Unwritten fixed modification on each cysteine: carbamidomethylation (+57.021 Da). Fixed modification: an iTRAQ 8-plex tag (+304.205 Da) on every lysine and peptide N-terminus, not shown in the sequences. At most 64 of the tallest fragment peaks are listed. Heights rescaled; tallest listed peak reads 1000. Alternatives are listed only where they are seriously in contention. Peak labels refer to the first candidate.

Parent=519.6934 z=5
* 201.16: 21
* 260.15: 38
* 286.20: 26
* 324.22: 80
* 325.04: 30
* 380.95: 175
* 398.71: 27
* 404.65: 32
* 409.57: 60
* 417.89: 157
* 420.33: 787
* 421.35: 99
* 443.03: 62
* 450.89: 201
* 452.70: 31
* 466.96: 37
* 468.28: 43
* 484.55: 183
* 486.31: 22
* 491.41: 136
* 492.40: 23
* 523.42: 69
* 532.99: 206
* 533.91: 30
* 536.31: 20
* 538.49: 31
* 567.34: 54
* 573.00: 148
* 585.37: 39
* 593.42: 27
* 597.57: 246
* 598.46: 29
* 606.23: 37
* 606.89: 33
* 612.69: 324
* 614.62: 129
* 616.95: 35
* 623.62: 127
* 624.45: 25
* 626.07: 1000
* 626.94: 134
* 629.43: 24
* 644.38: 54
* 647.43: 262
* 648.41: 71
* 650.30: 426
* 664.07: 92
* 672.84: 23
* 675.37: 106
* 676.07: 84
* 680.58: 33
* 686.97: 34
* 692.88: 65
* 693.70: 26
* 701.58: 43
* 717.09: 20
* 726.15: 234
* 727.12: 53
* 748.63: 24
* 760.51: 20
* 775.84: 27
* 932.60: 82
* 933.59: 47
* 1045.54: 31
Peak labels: {"y(2)": 538.49, "y(4)": 748.63, "y(6)^2": 532.99, "y(7)^2": 597.57, "y(8)^2": 626.07, "y(9)^2": 675.37, "y(9)^3": 450.89, "y(10)^3": 484.55, "y(14)^3": 612.69, "y(15)^3": 650.30, "b(1)": 420.33, "b(3)": 647.43, "b(3)^2": 324.22, "b(4)": 760.51, "b(4)^2": 380.95, "b(6)": 932.60, "b(7)": 1045.54, "b(8)^2": 573.00, "b(9)^2": 623.62, "b(11)^2": 701.58, "b(3)-18": 629.43, "b(9)-18^2": 614.62, "b(10)-18^2": 664.07, "a(2)": 491.41, "y(10)^2 or y(17)^3": 726.15, "b(1) iso1": 421.35, "b(3) iso1": 648.41, "b(6) iso1": 933.59}
Interpretation: DVQIGDIVTVGECRPLSK (confidence 0.99)
Mods: only the fixed ones
Chemical formula: C98[13C]14H192N30[15N]2O35S
Theoretical neutral mass: 2593.4359 Da
Error: -2.0 ppm
Share of listed intensity explained: 77%
Bond coverage: 12 of 17
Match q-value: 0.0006
Observed mass: 2593.431 Da

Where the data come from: Source species: Rattus rattus. Experimental condition: material: INS-1E insulinoma cells; strain: INS-1E. Digestion was done with trypsin. The peptide ions were fragmented by CID; the mass spectrometer was LTQ Orbitrap Velos. Fragment tolerance: 0.5 m/z.